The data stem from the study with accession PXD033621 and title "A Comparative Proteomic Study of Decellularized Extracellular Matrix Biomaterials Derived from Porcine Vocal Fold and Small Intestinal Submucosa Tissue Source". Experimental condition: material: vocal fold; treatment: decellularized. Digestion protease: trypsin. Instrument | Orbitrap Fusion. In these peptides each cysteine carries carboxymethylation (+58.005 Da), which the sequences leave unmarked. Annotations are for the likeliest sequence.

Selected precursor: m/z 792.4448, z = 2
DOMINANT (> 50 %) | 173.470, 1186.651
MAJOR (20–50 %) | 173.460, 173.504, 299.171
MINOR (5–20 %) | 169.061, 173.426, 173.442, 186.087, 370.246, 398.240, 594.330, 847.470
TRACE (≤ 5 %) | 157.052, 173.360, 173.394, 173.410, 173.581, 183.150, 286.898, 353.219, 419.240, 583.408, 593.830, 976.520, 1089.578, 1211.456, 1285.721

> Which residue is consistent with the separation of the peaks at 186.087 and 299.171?
The distance between the peaks is 113.084, which fits the residue mass of leucine or isoleucine (L/I), 113.084.

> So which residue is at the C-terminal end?
R, arginine.

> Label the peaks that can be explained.
y3 +MLR (419.24) | y7 (847.47) | y8 +E (976.52) | y10 +PL (1186.65) | y10++ (593.83) | y11 +V (1285.72) | b2 +GQ (186.09) | b3 +L (299.17) | b4 +V (398.24) | b2-NH3 (169.06) | a4 (370.25) | y10++ M+1 (594.33)

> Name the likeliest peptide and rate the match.
GQLVPLETVLDMLR (firm)

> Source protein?
Adenylate kinase isoenzyme 1 (AK1, P00571), residues 64 to 77; the same sequence is also encoded elsewhere (other genes: 4).

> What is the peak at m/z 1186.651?
What appears at m/z 1186.651 is y10, namely the last 10 residues (PLETVLDMLR), charge 1+.

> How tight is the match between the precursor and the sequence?
We calculate m/z 792.4449, so the error is -0.1 ppm.

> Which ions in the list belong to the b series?
b2, b3 and b4.